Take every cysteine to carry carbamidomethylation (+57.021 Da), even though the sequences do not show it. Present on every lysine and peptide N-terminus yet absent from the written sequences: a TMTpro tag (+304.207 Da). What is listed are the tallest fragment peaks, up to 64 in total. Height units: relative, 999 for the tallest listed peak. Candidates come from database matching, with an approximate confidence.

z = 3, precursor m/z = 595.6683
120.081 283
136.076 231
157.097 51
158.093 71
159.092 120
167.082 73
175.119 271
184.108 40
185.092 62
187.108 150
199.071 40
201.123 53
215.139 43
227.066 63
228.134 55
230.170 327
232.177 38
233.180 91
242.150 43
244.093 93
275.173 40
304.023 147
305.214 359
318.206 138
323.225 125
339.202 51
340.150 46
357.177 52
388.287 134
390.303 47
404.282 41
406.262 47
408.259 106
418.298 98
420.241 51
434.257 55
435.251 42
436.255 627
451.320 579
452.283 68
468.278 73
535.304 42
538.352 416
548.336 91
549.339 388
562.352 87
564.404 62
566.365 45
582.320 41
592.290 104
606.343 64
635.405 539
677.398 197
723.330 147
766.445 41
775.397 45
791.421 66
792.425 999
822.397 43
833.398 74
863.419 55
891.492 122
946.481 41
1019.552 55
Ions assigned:
451.320	y1
538.352	y2
635.405	y3
318.206	y3++
766.445	y4
436.255	b1
549.339	b2
677.398	b3
792.425	b4
891.492	b5
1019.552	b6
775.397	b4-NH3
408.259	a1
157.097	internal-PS-CO
167.082	internal-PS-H2O
185.092	internal-PS
228.134	internal-VQ
242.150	internal-LQ
244.093	internal-QD
357.177	internal-LQD
305.214	cleaved tag
Call: MLQDVQMPSK
Chance of being right: 99%
Other possibilities: none in contention
Modified residues: only the fixed ones | Elemental formula: C65[13C]14H135N15[15N]4O22S2 | Matched intensity: 57% | Protein: Dipeptidyl peptidase 4 (Dpp4, P14740) | Species: Rattus norvegicus | Precursor neutral mass: 1783.983 Da

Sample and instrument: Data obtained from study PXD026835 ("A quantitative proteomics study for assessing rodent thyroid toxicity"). The sample was taken from Rattus norvegicus. The sample: strain: Wistar (RjHan:WI), male; material: liver; fraction: 2. The sample was digested using trypsin. MS/MS on Q Exactive HF, fragmentation by HCD.